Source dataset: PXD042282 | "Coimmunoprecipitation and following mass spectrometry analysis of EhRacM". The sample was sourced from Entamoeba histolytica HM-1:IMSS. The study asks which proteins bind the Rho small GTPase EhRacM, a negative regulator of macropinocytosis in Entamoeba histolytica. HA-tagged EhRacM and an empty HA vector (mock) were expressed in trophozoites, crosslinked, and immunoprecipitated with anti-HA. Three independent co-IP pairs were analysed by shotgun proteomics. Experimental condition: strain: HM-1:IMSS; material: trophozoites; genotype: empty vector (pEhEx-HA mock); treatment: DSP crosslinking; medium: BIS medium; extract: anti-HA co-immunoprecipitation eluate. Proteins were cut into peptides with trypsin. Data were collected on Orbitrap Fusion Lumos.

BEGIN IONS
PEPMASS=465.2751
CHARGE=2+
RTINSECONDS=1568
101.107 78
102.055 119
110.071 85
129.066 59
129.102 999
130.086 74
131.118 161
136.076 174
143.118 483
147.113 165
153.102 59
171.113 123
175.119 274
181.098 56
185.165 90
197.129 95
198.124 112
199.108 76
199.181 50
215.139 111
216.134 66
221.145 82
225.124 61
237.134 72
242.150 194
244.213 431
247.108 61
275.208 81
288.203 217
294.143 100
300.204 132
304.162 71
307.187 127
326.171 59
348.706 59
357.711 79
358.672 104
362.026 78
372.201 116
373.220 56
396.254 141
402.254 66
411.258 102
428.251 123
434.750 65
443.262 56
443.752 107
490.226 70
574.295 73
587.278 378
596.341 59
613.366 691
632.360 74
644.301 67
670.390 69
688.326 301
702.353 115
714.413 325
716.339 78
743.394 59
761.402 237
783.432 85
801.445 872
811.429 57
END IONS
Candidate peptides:
#1 KSTPVELR (prob. 99%)
Molecular formula: C40H72N12O13 | Calculated mass: 928.5342 Da | Explained intensity: 33% | Bond coverage: 5 of 7 | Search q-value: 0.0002 | Protein match: Leukocyte-endothelial cell adhesion molecule 3, putative (EHI_201200, C4M6P9) | Location: 8-15 | Taxon: Entamoeba histolytica | Stretches of unproven order: P4-E6
Identified fragments: 101.107 a1 | 102.055 immonium E | 175.119 y1 | 198.124 b2-H2O | 199.108 b2-NH3 | 216.134 b2 | 288.203 y2 | 307.187 y5(2+) | 326.171 int. PVE | 348.706 y6-H2O(2+) | 357.711 y6(2+) | 596.341 y5-NH3 | 613.366 y5 | 714.413 y6 | 783.432 y7-H2O | 801.445 y7